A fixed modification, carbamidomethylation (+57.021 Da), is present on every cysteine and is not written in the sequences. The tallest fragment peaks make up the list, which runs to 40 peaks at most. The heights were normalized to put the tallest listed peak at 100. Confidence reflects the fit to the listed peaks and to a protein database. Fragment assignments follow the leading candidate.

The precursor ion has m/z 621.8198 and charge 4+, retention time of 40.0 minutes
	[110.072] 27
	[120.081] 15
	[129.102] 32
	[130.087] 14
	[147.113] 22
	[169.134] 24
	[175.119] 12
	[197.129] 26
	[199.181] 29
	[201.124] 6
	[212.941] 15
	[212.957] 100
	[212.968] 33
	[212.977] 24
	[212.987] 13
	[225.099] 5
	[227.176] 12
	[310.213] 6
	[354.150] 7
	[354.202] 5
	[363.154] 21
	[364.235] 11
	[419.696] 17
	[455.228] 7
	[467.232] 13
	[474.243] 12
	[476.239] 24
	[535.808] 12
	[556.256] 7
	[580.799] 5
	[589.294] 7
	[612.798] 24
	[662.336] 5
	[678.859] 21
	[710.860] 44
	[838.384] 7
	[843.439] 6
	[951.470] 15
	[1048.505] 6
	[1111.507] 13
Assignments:
imm H 110.072
imm F 120.081
y1-H2O 129.102
y1-NH3 130.087
y1 147.113
internal-PV-CO 169.134
internal-PV 197.129
a2 199.181
internal-LS 201.124
internal-HS 225.099
b2 227.176
internal-LPV 310.213
b3 364.235
y7++ 455.228
b8-H2O++ 467.232
y12+++ 474.243
b8++ 476.239
y9++ 556.256
y10-CH4SO++ 580.799
y10++ 612.798
y11++ 662.336
y12-CH4SO++ 678.859
y12++ 710.860
b8 951.470
y9 1111.507
Proposed peptides:
- LLHSFHSELPVLSDSERDM[Oxidation]KK (probable)
Modifications: oxidation on M19; Chemical formula: C108H174N30O35S; Theoretical neutral mass: 2483.2479 Da; Matched intensity: 60%; Backbone bonds with an ion: 9 of 20; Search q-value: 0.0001; Observed mass: 2483.250 Da; Residues the ladder does not order: S4-E8, S13-D14, S15-K20

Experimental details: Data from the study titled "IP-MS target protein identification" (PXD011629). Recorded for this sample: material: SDS-PAGE gel band of immunoprecipitate; treatment: immunoprecipitation with monoclonal antibody; extract: antibody pull-down, in-gel digest. Cleaved with trypsin. Acquired with HCD fragmentation.